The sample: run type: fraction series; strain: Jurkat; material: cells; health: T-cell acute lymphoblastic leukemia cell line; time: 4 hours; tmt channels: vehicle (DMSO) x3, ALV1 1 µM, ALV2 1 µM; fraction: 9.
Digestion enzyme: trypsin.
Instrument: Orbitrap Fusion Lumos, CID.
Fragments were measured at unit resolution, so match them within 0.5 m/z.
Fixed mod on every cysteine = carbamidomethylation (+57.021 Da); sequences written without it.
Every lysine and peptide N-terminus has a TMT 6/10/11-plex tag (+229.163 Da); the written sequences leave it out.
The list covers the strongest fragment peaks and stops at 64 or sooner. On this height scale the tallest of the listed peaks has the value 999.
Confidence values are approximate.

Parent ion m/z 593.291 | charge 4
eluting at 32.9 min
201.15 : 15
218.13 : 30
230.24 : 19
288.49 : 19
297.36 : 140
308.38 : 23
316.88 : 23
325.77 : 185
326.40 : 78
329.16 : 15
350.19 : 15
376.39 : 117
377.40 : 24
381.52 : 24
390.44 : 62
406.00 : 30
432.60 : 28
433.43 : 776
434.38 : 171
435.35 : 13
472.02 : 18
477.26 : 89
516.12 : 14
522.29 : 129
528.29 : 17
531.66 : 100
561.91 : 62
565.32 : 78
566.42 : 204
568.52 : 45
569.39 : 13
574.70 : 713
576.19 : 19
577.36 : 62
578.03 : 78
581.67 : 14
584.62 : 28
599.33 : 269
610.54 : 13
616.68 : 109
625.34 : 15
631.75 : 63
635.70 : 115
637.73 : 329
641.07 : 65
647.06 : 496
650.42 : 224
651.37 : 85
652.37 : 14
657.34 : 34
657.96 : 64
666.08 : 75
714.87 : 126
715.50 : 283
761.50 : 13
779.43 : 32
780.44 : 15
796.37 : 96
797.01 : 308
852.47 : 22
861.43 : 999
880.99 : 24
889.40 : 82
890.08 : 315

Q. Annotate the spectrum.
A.
376.39: y1
433.43: y2
297.36: y3^2+
650.42: y4
325.77: y4^2+
779.43: y5
390.44: y5^2+
406.00: b5^2+
577.36: b8^2+
657.34: b9^2+
714.87: b10^2+
477.26: b10^3+
796.37: b11^2+
531.66: b11^3+
574.70: b12^3+
889.40: b13^2+
647.06: b14^3+
377.40: y1 iso1
434.38: y2 iso1
651.37: y4 iso1
780.44: y5 iso1

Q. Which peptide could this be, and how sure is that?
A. HTGERPFVCDYEGCGK (prob. 99%)

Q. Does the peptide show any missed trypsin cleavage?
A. Zero missed sites.

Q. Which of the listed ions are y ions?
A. y1, y2, y3, y4 and y5.

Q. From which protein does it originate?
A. Transcription factor IIIA (GTF3A, Q92664), residues 64 to 79.

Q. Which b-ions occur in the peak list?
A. b5, b8, b9, b10, b11, b12, b13 and b14.